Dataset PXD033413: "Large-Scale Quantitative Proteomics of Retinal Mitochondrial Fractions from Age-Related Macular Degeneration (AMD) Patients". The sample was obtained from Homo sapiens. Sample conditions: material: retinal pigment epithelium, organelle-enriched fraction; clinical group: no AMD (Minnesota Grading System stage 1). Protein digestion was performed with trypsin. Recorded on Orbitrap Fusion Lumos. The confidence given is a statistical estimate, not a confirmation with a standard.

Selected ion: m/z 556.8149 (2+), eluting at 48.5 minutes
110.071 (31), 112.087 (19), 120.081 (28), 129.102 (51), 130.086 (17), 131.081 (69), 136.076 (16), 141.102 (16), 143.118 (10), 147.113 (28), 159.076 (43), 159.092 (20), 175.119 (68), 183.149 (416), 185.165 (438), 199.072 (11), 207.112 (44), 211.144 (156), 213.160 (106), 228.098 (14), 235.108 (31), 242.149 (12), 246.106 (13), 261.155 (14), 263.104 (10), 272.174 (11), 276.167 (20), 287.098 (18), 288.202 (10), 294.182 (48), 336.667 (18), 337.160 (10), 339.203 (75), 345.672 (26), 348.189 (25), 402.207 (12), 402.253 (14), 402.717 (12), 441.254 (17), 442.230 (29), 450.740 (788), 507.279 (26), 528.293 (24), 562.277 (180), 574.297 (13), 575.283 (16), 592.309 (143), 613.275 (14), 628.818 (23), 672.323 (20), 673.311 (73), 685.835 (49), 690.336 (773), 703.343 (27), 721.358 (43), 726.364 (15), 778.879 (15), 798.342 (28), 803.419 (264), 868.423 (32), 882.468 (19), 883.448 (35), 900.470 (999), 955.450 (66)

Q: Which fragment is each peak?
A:
175.119 → y1
288.202 → y2
562.277 → y4
690.336 → y5
345.672 → y5^2
803.419 → y6
900.470 → y7
450.740 → y7^2
507.279 → y8^2
213.160 → b2
673.311 → y5-17
337.160 → y5-17^2
883.448 → y7-17
442.230 → y7-17^2
185.165 → a2
183.149 → int. IP-28
211.144 → int. IP
242.149 → int. IQ
339.203 → int. PIQ
613.275 → int. PIQC[Carbamidomethyl]N
726.364 → int. PIQC[Carbamidomethyl]NI
112.087 → immonium R-17

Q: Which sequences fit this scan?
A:
  VIPIQC[Carbamidomethyl]NIR	confident